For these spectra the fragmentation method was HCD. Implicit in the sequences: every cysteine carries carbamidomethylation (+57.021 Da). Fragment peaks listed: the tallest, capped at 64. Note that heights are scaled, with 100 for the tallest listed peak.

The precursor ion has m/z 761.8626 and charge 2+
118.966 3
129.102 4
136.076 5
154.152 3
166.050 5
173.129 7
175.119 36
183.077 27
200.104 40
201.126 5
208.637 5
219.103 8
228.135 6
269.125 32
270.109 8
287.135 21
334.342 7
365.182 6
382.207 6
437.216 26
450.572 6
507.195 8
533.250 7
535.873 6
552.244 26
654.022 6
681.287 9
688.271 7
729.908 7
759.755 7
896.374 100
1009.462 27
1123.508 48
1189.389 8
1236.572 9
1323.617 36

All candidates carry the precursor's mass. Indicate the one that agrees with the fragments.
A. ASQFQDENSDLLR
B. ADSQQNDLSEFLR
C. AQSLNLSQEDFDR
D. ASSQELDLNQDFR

Answer C: AQSLNLSQEDFDR. Matched b and y ion counts: 3 for A, 1 for B, 10 for C and 2 for D.

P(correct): 99%
Ions assigned: int(SL-CO) 173.13, y1 175.12, b2-NH3 183.08, b2 200.10, int(SL) 201.13, int(LN) 228.14, b3-H2O 269.13, b3-NH3 270.11, b3 287.14, b4-H2O 382.21, y3 437.22, y4 552.24, y5 681.29, y7 896.37, y8 1009.46, y9 1123.51, y11 1323.62